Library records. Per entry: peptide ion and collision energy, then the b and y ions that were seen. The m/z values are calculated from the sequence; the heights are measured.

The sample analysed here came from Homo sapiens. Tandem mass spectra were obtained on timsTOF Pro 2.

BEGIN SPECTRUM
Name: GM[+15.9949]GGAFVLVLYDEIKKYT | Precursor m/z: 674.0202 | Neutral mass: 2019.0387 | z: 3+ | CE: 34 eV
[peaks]
411.224 (17) = y3
537.213 (65) = b6
539.319 (97) = y4
586.814 (80) = y9++
652.403 (80) = y5
692.890 (100) = y11++
749.365 (43) = b8
781.445 (33) = y6
815.958 (72) = y13++
896.472 (40) = y7
END SPECTRUM

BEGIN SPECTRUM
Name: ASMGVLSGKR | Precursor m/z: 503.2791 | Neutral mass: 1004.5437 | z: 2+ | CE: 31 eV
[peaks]
290.117 (62) = b3
347.138 (69) = b4
360.235 (31) = y3
447.267 (31) = y4
560.352 (93) = y5
659.420 (67) = y6
716.441 (100) = y7
847.482 (27) = y8
934.514 (71) = y9
END SPECTRUM

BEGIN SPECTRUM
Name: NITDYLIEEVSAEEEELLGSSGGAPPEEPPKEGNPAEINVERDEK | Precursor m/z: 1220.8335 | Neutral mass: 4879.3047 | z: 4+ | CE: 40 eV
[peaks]
228.134 (55) = b2
329.182 (12) = b3
607.272 (11) = b5
720.356 (65) = b6
833.440 (26) = b7
1223.098 (100) = y22++
1395.662 (52) = y27++
1477.706 (11) = b13
1599.761 (26) = y14
END SPECTRUM

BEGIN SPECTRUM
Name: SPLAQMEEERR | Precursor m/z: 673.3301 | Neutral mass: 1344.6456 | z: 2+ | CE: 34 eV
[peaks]
298.176 (39) = b3
331.220 (40) = y2
369.213 (13) = b4
497.272 (100) = b5
589.305 (58) = y4
718.348 (14) = y5
849.388 (35) = y6
1048.484 (32) = y8
1171.541 (13) = b10
END SPECTRUM

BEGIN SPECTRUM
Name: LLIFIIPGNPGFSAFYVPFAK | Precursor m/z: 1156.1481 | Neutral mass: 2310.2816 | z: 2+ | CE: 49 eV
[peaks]
340.259 (100) = b3
462.271 (43) = y4
487.328 (61) = b4
561.340 (20) = y5
600.412 (49) = b5
713.496 (53) = b6
724.403 (22) = y6
871.471 (71) = y7
981.613 (47) = b9
1029.540 (47) = y9
1330.683 (47) = y12
1501.747 (49) = y14
1598.800 (41) = y15
END SPECTRUM

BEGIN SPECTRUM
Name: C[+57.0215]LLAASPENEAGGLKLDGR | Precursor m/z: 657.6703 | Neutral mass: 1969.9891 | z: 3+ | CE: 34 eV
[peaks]
232.140 (79) = y2
274.122 (75) = b2
347.167 (41) = y3
387.206 (100) = b3
443.759 (37) = y9++
458.243 (24) = b4
460.251 (26) = y4
508.280 (11) = y10++
529.280 (41) = b5
565.302 (46) = y11++
588.346 (23) = y5
616.312 (19) = b6
629.823 (24) = y12++
678.349 (88) = y13++
701.430 (43) = y6
713.365 (19) = b7
721.865 (34) = y14++
757.384 (58) = y15++
758.452 (19) = y7
792.902 (32) = y16++
815.473 (36) = y8
849.444 (34) = y17++
870.435 (9) = b17++
886.510 (23) = y9
1015.553 (33) = y10
1129.596 (34) = y11
1355.691 (34) = y13
1513.760 (19) = y15
END SPECTRUM

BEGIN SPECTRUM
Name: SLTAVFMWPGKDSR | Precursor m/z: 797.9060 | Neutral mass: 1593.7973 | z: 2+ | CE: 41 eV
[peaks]
262.151 (94) = y2
302.171 (79) = b3
373.208 (65) = b4
377.178 (65) = y3
472.277 (91) = b5
505.273 (43) = y4
562.294 (41) = y5
619.345 (34) = b6
659.347 (87) = y6
750.385 (69) = b7
845.426 (90) = y7
936.465 (47) = b8
976.467 (34) = y8
1123.535 (100) = y9
1222.604 (59) = y10
1293.641 (18) = y11
1394.688 (32) = y12
END SPECTRUM

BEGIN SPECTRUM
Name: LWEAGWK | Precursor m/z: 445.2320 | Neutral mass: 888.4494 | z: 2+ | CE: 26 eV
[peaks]
300.171 (55) = b2
333.192 (11) = y2
390.214 (28) = y3
461.251 (44) = y4
590.293 (73) = y5
776.373 (100) = y6
END SPECTRUM

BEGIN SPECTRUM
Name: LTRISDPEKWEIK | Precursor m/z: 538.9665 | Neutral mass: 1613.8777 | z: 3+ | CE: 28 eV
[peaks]
456.743 (56) = b8++
465.258 (100) = y7++
522.772 (27) = y8++
566.288 (57) = y9++
571.356 (10) = b5
613.830 (33) = b10++
622.830 (97) = y10++
678.351 (94) = b11++
686.383 (49) = b6
700.880 (61) = y11++
751.404 (55) = y12++
1044.536 (23) = y8
END SPECTRUM